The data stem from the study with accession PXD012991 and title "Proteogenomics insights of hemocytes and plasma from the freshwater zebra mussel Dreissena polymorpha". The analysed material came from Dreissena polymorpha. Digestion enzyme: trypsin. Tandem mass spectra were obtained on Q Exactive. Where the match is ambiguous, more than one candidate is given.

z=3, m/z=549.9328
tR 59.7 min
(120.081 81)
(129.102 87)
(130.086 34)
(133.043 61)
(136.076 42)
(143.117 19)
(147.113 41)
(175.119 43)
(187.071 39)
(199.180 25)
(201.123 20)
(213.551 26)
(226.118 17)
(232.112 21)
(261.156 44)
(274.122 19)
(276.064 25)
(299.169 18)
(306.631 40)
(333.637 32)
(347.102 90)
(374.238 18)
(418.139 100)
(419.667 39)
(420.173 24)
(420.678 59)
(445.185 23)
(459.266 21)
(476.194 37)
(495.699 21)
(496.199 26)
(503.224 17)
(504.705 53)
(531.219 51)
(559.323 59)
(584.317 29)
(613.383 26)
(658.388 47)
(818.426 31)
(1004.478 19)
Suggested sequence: C(+57.02)DAAIIGEC(+57.02)VNALNK, confident, 99%
Theoretical neutral mass: 1646.7756 Da | Share of listed intensity explained: 52% | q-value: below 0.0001 | Source protein: PDZ and LIM domain protein Zasp (DPMN_030916, A0A9D4RGT9) | Species: Dreissena polymorpha | Precursor neutral mass: 1646.777 Da | Stretches of unproven order: C1-D2, G7-E8, N11-A12
Ion assignments:
147.11: y1 +K
261.16: y2 +N
374.24: y3 +L
559.32: y5 +NA
658.39: y6 +V
818.43: y7 +C(+57.02)
1004.48: y9 +GE
276.06: b2 +C(+57.02)D
347.10: b3 +A
418.14: b4 +A
531.22: b5 +I
129.10: y1-18
130.09: y1-17
133.04: a1
187.07: int. DA
299.17: int. NAL
445.19: int. C(+57.02)VNA